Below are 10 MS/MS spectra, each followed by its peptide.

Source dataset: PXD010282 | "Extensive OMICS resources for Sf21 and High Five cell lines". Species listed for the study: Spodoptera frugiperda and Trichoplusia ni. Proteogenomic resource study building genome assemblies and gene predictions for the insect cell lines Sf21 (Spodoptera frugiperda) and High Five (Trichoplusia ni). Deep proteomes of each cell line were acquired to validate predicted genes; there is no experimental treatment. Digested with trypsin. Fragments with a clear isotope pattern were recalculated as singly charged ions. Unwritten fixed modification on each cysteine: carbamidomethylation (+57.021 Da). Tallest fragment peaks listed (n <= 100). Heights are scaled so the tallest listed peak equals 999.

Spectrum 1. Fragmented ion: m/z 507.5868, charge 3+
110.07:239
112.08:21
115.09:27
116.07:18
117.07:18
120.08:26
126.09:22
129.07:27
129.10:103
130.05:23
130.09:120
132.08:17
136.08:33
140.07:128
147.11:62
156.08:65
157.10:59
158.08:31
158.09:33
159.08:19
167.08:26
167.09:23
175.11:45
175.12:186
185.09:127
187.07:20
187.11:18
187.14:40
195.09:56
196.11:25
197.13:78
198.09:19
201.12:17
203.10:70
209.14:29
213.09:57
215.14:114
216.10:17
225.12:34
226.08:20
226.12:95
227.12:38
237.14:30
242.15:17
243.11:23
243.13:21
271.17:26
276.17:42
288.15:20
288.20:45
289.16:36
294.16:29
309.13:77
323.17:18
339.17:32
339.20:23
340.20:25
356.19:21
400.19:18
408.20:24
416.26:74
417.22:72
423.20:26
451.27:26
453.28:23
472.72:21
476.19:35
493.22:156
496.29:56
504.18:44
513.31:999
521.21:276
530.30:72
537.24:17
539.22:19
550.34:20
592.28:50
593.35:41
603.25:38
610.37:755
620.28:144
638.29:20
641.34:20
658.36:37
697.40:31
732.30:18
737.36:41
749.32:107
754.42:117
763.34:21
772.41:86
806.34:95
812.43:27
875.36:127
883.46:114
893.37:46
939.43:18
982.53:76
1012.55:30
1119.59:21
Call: ETNGHVEGSPPQLR
Confidence: 99%
Identified fragments: 513.31 [y4+], 610.37 [y5+], 521.21 [b5-H2O+], 110.07 [Imm-H], 175.12 [y1+], 620.28 [b6-H2O+], 185.09 [int SP], 754.42 [y7+], 883.46 [y8+], 749.32 [b7-H2O+], 226.12 [int PQ], 806.34 [b8-H2O+], 309.13 [int NGH], 982.53 [y9+], 416.26 [y3+], 203.10 [a2+], 157.10 [int SP-CO], 213.09 [b2-H2O+], 496.29 [y4-NH3+], 195.09 [int GH], 893.37 [b9-H2O+], 288.20 [y2+], 158.09 [y1-NH3+], 339.17 [int GSPP], 697.40 [y6+], 237.14 [int HV], 294.16 [int GHV], 209.14 [int HV-CO], 167.08 [int SP-H2O], 271.17 [y2-NH3+], 340.20 [y6-H2O++], 408.20 [int NGHV], 167.09 [int GH-CO], 339.20 [int PQL], 1119.59 [y10+], 187.07 [int EG], 638.29 [b6+], 539.22 [b5+], 198.09 [int TN-H2O], 159.08 [int EG-CO], 323.17 [int PPQ], 216.10 [int TN], 242.15 [int QL]

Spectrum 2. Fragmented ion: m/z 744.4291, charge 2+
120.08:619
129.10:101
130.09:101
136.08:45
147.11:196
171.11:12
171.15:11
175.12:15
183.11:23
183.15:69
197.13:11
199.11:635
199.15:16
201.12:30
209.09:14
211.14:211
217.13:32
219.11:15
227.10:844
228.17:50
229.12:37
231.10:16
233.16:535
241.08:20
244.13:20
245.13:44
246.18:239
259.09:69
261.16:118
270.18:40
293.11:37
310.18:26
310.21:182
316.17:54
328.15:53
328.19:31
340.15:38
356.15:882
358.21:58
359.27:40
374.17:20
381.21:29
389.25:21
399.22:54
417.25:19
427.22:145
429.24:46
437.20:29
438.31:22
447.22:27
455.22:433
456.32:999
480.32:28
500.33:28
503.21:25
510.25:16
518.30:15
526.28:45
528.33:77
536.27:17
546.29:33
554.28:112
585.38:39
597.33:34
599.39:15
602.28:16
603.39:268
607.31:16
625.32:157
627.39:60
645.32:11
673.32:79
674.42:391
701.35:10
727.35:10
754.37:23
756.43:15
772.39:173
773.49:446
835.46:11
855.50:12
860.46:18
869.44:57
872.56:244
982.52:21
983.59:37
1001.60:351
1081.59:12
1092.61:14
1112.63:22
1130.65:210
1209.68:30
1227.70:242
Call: LFPEEVVAFPLVK
Confidence: 99%
Identified fragments: 456.32 [y4+], 356.15 [int PEE], 227.10 [int PE], 199.11 [int PE-CO], 120.08 [Imm-F], 233.16 [a2+], 773.49 [y7+], 455.22 [int PEEV], 674.42 [y6+], 1001.60 [y9+], 603.39 [y5+], 872.56 [y8+], 1227.70 [y11+], 246.18 [y2+], 211.14 [int PL], 1130.65 [y10+], 147.11 [y1+], 310.21 [int PLV], 625.32 [int PEEVVA], 261.16 [b2+], 554.28 [int PEEVV], 129.10 [y1-H2O+], 130.09 [y1-NH3+], 183.15 [int PL-CO], 259.09 [int EE], 358.21 [b3+], 399.22 [int EVVA], 316.17 [int AFP], 228.17 [y2-H2O+], 245.13 [int FP], 359.27 [y3+], 270.18 [int VVA], 983.59 [y9-H2O+], 229.12 [int EV], 217.13 [int FP-CO], 328.19 [int EVV], 201.12 [int EV-CO], 1209.68 [y11-H2O+], 310.18 [int EVV-H2O], 503.21 [int FPEE], 438.31 [y4-H2O+], 1112.63 [y10-H2O+], 374.17 [int FPE], 241.08 [int EE-H2O], 417.25 [int VVAF], 199.15 [int VV], 231.10 [int EE-CO], 219.11 [int AF], 209.09 [int PE-H2O], 171.11 [int VA], 171.15 [int VV-CO]

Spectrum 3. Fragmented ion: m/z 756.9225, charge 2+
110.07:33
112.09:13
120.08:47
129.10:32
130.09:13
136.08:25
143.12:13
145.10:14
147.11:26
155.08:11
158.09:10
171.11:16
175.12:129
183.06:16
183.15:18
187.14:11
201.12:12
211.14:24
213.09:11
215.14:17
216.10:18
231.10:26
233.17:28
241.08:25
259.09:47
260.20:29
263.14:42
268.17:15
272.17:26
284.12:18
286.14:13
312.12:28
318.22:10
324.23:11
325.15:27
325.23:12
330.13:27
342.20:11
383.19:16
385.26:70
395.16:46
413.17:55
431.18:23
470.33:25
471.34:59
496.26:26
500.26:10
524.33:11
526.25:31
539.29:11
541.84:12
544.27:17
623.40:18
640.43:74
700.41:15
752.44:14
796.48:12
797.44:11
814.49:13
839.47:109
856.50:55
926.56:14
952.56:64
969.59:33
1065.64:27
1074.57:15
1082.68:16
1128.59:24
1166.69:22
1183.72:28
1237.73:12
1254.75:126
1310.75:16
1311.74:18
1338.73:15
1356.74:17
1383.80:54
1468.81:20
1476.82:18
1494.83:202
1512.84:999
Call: EEATLISEVRPLR
Confidence: 99%
Identified fragments: 1512.84 [precursor+], 175.12 [y1+], 1254.75 [y11+], 839.47 [y7-NH3+], 640.43 [y5+], 385.26 [y3+], 952.56 [y8-NH3+], 856.50 [y7+], 413.17 [b4-H2O+], 1383.80 [y12+], 259.09 [b2+], 969.59 [y8+], 526.25 [b5-H2O+], 1183.72 [y10+], 312.12 [b3-H2O+], 1065.64 [y9-NH3+], 330.13 [b3+], 231.10 [a2+], 241.08 [b2-H2O+], 1128.59 [b10+], 431.18 [b4+], 1166.69 [y10-NH3+], 623.40 [y5-NH3+], 1082.68 [y9+], 1338.73 [b12+], 752.44 [y6-NH3+], 112.09 [Imm-R-NH3], 541.84 [y9++], 1237.73 [y11-NH3+], 524.33 [y4-NH3+], 158.09 [y1-NH3+]

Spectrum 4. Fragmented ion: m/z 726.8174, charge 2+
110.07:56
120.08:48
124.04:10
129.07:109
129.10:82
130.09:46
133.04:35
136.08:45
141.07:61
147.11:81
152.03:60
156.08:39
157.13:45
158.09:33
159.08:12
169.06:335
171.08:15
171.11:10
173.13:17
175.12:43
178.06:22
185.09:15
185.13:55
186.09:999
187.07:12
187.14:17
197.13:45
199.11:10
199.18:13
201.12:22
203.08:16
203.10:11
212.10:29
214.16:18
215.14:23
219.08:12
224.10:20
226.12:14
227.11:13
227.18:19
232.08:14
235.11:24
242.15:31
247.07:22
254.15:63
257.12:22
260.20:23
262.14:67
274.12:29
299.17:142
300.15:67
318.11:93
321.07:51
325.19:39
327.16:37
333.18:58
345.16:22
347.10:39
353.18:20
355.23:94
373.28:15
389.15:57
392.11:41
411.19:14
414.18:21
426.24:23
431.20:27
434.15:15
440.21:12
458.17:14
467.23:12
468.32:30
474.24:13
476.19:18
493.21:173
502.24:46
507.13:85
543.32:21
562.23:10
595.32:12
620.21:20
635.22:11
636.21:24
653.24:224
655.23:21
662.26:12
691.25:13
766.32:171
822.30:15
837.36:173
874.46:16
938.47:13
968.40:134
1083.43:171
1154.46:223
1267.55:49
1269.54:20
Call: GQIADMALCCADK
Confidence: 99%
Identified fragments: 186.09 [b2+], 169.06 [b2-NH3+], 653.24 [y5+], 1154.46 [y10+], 493.21 [y4+], 837.36 [y7+], 1083.43 [y9+], 766.32 [y6+], 299.17 [b3+], 968.40 [y8+], 318.11 [int ADM], 507.13 [int CCAD], 129.10 [y1-H2O+], 147.11 [y1+], 262.14 [y2+], 333.18 [y3+], 389.15 [int ADMA], 185.13 [int IA], 321.07 [int CC], 1267.55 [y11+], 130.09 [y1-NH3+], 157.13 [int IA-CO], 392.11 [int CCA], 347.10 [int CAD], 133.04 [Imm-C(cam)], 158.09 [a2+], 242.15 [int QI], 274.12 [int LC], 431.20 [int IADM], 636.21 [y5-NH3+], 247.07 [int DM], 345.16 [int ALC], 353.18 [b4-NH3+], 476.19 [y8-NH3++], 214.16 [int QI-CO], 203.08 [int MA], 434.15 [int LCC], 232.08 [int CA], 467.23 [b5-H2O+], 187.07 [int AD], 159.08 [int AD-CO], 219.08 [int DM-CO]

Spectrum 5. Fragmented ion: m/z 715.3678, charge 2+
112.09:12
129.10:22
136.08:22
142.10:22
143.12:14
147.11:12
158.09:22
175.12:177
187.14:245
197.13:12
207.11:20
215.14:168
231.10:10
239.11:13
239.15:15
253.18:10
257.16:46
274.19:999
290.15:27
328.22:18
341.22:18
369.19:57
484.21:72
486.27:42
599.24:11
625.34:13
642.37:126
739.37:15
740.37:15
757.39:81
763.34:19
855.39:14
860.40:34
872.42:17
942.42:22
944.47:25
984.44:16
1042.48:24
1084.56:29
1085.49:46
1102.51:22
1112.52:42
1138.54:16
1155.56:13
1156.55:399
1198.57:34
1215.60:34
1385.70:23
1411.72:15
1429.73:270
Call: TIITEDDRPDVR
Confidence: 99%
Identified fragments: 274.19 [y2+], 1156.55 [b10+], 1429.73 [precursor+], 187.14 [a2+], 175.12 [y1+], 215.14 [b2+], 642.37 [y5+], 757.39 [y6+], 484.21 [int DDRP], 369.19 [int DRP], 257.16 [y2-NH3+], 1085.49 [y9-NH3+], 486.27 [y4+], 1198.57 [y10-NH3+], 1215.60 [y10+], 944.47 [b8+], 158.09 [y1-NH3+], 1102.51 [y9+], 328.22 [b3+], 872.42 [y7+], 984.44 [y8-NH3+], 1138.54 [b10-H2O+], 740.37 [y6-NH3+], 855.39 [y7-NH3+], 625.34 [y5-NH3+], 112.09 [Imm-R-NH3], 197.13 [b2-H2O+], 231.10 [int TE]

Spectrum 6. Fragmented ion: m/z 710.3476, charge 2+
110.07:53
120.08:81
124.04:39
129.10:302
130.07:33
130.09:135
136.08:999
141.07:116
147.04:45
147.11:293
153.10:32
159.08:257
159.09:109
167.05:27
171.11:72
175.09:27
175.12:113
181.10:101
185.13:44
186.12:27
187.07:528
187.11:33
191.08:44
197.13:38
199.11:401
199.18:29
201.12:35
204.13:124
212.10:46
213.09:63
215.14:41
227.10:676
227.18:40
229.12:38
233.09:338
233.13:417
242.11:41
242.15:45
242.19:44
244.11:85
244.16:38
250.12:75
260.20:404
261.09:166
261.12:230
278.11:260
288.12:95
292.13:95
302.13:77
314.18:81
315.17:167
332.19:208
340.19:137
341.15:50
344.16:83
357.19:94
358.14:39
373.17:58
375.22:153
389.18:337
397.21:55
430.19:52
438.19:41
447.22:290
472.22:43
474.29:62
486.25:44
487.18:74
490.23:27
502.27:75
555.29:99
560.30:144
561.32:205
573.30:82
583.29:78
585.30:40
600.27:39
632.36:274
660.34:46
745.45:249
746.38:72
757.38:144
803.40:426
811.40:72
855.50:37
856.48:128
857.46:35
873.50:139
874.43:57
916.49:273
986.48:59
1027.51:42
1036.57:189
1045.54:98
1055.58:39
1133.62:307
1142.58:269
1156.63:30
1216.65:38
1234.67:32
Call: YNPEIGWIDQGK
Confidence: 99%
Identified fragments: 136.08 [Imm-Y], 803.40 [y7+], 129.10 [y1-H2O+], 147.11 [y1+], 447.22 [y4+], 916.49 [y8+], 1142.58 [y10+], 278.11 [b2+], 332.19 [y3+], 315.17 [y3-NH3+], 261.09 [b2-NH3+], 560.30 [y5+], 340.19 [int PEI], 130.09 [y1-NH3+], 204.13 [y2+], 159.09 [Imm-W], 1045.54 [y9+], 357.19 [int IGW], 314.18 [y3-H2O+], 583.29 [int PEIGW], 250.12 [a2+], 487.18 [b4-NH3+], 746.38 [y6+], 397.21 [int PEIG], 430.19 [y4-NH3+], 341.15 [int NPE], 472.22 [int GWID], 1027.51 [y9-H2O+], 358.14 [b3-NH3+], 600.27 [b5-NH3+], 187.11 [y2-NH3+], 186.12 [y2-H2O+]

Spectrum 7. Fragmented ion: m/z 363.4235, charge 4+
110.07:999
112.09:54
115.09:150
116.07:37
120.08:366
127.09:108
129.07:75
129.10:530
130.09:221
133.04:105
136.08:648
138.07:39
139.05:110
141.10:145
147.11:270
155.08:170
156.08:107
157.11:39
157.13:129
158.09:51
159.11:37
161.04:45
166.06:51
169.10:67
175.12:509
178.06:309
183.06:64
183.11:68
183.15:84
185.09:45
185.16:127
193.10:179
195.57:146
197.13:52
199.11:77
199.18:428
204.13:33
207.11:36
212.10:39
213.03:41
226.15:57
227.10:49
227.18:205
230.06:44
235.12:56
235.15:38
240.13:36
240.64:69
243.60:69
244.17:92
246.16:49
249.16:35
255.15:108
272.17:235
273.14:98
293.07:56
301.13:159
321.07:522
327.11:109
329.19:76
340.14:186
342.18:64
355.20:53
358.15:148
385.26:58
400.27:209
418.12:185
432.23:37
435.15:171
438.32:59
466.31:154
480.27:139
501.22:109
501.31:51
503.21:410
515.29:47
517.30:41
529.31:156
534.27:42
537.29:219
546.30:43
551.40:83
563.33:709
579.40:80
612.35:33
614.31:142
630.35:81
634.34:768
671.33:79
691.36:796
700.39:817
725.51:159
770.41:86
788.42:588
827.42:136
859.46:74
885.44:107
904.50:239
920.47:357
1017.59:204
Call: CCPIGYHYKPR
Confidence: 99%
Identified fragments: 110.07 [Imm-H], 700.39 [y5+], 563.33 [y4+], 136.08 [Imm-Y], 321.07 [b2+], 175.12 [y1+], 920.47 [y7+], 272.17 [y2+], 400.27 [y3+], 418.12 [b3+], 255.15 [y2-NH3+], 133.04 [a1+], 293.07 [a2+], 112.09 [Imm-R-NH3], 158.09 [y1-NH3+], 546.30 [y4-NH3+], 157.11 [y1-H2O+], 432.23 [y6++]

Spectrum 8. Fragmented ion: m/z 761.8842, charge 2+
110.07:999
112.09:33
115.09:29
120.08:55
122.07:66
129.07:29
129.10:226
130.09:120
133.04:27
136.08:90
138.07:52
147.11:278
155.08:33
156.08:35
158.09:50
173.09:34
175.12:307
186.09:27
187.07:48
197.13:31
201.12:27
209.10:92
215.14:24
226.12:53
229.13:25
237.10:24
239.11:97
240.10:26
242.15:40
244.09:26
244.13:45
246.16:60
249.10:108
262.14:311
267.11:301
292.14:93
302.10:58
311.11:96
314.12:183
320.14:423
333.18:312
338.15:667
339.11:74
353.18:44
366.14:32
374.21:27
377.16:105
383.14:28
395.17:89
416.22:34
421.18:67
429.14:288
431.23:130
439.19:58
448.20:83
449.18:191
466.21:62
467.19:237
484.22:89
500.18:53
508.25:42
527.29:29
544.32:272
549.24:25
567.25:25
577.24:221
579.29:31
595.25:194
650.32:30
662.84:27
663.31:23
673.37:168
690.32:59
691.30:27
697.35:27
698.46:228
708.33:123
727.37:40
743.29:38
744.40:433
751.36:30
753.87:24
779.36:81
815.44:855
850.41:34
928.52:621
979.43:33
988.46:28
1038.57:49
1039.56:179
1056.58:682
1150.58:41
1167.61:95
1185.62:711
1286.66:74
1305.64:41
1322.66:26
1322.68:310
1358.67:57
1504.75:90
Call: EAHEQLAAELGQAR
Confidence: 99%
Identified fragments: 110.07 [Imm-H], 815.44 [y8+], 1185.62 [y11+], 1056.58 [y10+], 338.15 [b3+], 928.52 [y9+], 744.40 [y7+], 320.14 [b3-H2O+], 1322.68 [y12+], 175.12 [y1+], 267.11 [int HE], 544.32 [y5+], 467.19 [b4+], 577.24 [b5-H2O+], 595.25 [b5+], 449.18 [b4-H2O+], 1039.56 [y10-NH3+], 673.37 [y6+], 431.23 [y4+], 708.33 [b6+], 249.10 [int HE-H2O], 377.16 [int HEQ-H2O], 239.11 [int HE-CO], 1167.61 [y11-H2O+], 209.10 [int AH], 395.17 [int HEQ], 779.36 [b7+], 466.21 [int AHEQ], 246.16 [y2+], 690.32 [b6-H2O+], 439.19 [a4+], 158.09 [y1-NH3+], 1038.57 [y10-H2O+], 508.25 [int HEQL], 1305.64 [y12-NH3+], 242.15 [int QL], 850.41 [b8+], 173.09 [a2+], 112.09 [Imm-R-NH3], 527.29 [y5-NH3+], 691.30 [b6-NH3+], 374.21 [y3+], 186.09 [int GQ], 229.13 [y2-NH3+]

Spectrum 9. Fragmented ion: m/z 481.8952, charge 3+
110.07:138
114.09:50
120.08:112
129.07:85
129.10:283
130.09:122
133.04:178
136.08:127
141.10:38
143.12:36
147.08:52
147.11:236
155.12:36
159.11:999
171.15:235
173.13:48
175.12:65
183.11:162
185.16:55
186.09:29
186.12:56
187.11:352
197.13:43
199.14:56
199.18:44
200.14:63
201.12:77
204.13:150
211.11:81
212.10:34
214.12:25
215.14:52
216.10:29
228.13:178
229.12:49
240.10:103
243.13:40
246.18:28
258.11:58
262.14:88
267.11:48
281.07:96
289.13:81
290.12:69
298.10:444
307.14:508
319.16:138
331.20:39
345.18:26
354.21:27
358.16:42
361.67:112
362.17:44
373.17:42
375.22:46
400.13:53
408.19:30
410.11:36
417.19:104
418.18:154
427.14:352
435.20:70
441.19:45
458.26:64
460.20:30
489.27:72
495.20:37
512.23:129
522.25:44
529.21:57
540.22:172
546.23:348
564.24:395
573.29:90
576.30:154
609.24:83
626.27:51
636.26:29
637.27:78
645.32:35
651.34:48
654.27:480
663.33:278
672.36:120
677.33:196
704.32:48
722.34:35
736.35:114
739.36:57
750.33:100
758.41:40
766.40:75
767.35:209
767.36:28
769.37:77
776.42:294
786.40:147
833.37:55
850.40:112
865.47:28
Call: CHELNLIEQCK
Confidence: 99%
Identified fragments: 307.14 [y2+], 654.27 [b5+], 298.10 [b2+], 564.24 [y4+], 427.14 [b3+], 546.23 [y4-H2O+], 129.10 [y1-H2O+], 147.11 [y1+], 767.35 [b6+], 677.33 [y5+], 133.04 [a1+], 540.22 [b4+], 418.18 [y3-NH3+], 110.07 [Imm-H], 512.23 [a4+], 130.09 [y1-NH3+], 417.19 [y3-H2O+], 750.33 [b6-NH3+], 289.13 [y2-H2O+], 435.20 [y3+], 290.12 [y2-NH3+], 739.36 [a6+], 626.27 [a5+], 722.34 [precursor++], 636.26 [b5-H2O+]

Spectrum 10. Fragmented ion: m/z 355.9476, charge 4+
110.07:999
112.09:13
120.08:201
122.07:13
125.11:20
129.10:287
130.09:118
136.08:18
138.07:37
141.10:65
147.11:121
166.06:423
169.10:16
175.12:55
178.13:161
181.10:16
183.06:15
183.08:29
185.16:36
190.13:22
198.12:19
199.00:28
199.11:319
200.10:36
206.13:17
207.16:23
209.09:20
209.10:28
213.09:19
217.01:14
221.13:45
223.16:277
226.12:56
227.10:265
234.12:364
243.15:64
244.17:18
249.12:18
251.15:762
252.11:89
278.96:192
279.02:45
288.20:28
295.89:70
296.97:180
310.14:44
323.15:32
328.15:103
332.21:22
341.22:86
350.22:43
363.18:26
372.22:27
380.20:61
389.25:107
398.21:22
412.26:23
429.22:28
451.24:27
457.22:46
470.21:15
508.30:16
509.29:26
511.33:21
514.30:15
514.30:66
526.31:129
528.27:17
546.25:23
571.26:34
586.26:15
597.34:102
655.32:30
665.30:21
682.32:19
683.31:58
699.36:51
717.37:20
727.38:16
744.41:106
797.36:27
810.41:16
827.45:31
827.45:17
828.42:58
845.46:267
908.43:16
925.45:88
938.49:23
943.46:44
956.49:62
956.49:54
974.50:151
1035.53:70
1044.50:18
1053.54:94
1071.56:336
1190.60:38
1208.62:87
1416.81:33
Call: VLHPETFAHNKK
Confidence: 99%
Identified fragments: 110.07 [Imm-H], 1071.56 [y9+], 129.10 [y1-H2O+], 845.46 [y7+], 120.08 [Imm-F], 974.50 [y8+], 526.31 [y4+], 147.11 [y1+], 130.09 [y1-NH3+], 389.25 [y3+], 744.41 [y6+], 328.15 [int PET], 597.34 [y5+], 1053.54 [y9-H2O+], 1208.62 [y10+], 380.20 [int HNK], 683.31 [int PETFAH], 956.49 [y8-H2O+], 457.22 [int TFAH], 310.14 [int PET-H2O], 350.22 [b3+], 1190.60 [y10-H2O+], 185.16 [a2+], 323.15 [int AHN], 451.24 [int AHNK], 372.22 [y3-NH3+], 509.29 [y4-NH3+], 546.25 [int PETFA], 332.21 [b3-H2O+], 827.45 [y7-H2O+], 508.30 [y4-H2O+], 727.38 [y6-NH3+], 470.21 [int FAHN]